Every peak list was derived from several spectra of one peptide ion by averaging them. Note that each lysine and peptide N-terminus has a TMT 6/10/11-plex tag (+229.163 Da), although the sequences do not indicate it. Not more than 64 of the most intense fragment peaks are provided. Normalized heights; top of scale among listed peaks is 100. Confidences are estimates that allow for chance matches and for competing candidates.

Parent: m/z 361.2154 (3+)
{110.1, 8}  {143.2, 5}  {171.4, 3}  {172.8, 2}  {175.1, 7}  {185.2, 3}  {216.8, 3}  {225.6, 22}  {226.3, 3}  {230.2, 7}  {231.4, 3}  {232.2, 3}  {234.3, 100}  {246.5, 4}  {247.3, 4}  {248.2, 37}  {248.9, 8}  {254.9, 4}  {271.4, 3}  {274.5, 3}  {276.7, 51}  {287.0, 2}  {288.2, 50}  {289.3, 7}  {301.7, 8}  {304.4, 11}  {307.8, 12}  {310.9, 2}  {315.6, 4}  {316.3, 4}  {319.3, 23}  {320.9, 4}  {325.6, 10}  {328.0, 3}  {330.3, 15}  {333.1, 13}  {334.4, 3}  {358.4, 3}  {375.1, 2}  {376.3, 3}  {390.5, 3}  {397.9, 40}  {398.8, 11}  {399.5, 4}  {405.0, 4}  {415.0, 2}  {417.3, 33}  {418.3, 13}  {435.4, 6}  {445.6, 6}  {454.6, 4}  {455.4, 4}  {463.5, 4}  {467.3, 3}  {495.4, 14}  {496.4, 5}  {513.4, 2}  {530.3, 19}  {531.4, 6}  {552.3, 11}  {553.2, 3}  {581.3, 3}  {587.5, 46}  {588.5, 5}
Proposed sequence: QHGIEIR - secure, 99%
Calculated mass: 1080.6243 Da
Intensity explained: 51%
Residues the ladder does not order: Q1-H2
Labelled peaks:
y1+: 175.1
y2+: 288.2
y3+: 417.3
y4+: 530.3
y5+: 587.5
b2+: 495.4
b2++: 248.2
b3+: 552.3
b3++: 276.7
b4++: 333.1
b5++: 397.9
a1+: 330.3
a2+: 467.3
immonium H: 110.1
b2+ 13C: 496.4
y4+ 13C: 531.4
b3+ 13C: 553.2
y5+ 13C: 588.5

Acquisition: The sample was taken from Zea mays. The spectra were recorded with CID fragmentation. The fragment scans are low resolution (about ±0.5 m/z).